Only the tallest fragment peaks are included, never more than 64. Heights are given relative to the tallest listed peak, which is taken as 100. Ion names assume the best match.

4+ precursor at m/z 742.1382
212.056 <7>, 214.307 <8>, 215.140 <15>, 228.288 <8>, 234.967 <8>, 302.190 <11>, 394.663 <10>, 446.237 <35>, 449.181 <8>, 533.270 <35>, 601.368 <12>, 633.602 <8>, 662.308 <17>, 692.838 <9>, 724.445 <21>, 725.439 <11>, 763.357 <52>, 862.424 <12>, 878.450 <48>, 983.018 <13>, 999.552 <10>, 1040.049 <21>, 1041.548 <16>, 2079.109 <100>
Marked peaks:
m/z 215.140: b2
m/z 446.237: y4
m/z 533.270: y5
m/z 662.308: y6
m/z 692.838: y13-NH3(2+)
m/z 763.357: y7
m/z 862.424: y8
m/z 878.450: y16(2+)
m/z 983.018: y18-NH3(2+)
m/z 1040.049: y19(2+)
m/z 2079.109: y19
Leading candidate: ITDGNEEKPLLPTRPNKAEVTESPSSR (confidence 0.90)
Modified residues: none | Monoisotopic mass: 2964.5152 Da | Error: +2.8 ppm | Bond coverage: 8 of 26 | From protein: F-actin capping regulator BSP1 (BSP1, Q06604) | Species: Saccharomyces cerevisiae | Neutral mass: 2964.524 Da

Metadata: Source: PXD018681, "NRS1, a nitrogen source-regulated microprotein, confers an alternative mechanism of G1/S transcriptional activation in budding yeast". The sample comes from Saccharomyces cerevisiae. Experimental condition: strain: S288C (BY4741); material: cells; extract: anti-MYC immunoprecipitate. Proteolysis was carried out with trypsin. Mass spectrometer: Q Exactive HF.